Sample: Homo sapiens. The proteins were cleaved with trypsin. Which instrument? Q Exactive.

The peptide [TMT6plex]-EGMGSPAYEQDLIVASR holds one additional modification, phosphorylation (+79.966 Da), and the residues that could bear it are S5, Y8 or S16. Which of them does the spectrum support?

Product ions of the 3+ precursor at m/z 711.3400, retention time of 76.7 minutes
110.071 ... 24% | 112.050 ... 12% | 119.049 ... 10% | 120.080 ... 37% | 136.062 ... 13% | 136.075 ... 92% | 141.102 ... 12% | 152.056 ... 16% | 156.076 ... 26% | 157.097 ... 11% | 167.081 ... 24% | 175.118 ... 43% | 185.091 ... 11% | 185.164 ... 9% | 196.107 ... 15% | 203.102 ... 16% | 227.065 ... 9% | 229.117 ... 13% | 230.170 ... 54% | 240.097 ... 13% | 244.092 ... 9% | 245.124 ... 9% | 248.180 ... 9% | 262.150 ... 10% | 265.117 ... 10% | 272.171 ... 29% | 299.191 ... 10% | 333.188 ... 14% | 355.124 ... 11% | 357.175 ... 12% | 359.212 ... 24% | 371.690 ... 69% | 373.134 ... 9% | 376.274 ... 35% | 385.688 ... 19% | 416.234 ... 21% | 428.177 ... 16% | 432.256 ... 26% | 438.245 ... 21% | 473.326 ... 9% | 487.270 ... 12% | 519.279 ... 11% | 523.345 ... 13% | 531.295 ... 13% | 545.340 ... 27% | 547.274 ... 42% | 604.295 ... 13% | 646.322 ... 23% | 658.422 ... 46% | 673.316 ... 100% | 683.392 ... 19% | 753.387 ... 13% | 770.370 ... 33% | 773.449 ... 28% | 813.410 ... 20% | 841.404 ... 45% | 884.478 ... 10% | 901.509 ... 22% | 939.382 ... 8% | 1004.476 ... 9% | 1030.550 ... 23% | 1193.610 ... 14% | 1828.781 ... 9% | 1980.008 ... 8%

The modification sits at S5, so the peptide is [TMT6plex]-EGMGS[Phospho]PAYEQDLIVASR. With the modification on S5 there is a fit to b7 at 939.382 and y10 at 1193.610; with it on Y8 there is not. Fits S5, not S16: y5 at 545.340, y6 at 658.422 and y7 at 773.449.

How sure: secure, 99%
Ion assignments: immonium Y = 136.08; y1 = 175.12; internal DL = 229.12; intact tag = 230.17; internal QD = 244.09; y2-NH3 = 245.12; y2 = 262.15; y3 = 333.19; internal EQD-H2O = 355.12; internal QDL = 357.18; b1 = 359.21; internal EQD = 373.13; b2 = 416.23; y4 = 432.26; a3 = 519.28; y5 = 545.34; b3 = 547.27; b4 = 604.30; y6 = 658.42; b5-H3PO4 = 673.32; b6-H3PO4 = 770.37; y7 = 773.45; b7-H3PO4 = 841.40; y8-NH3 = 884.48; y8 = 901.51; b7 = 939.38; b8-H3PO4 = 1004.48; y9 = 1030.55; y10 = 1193.61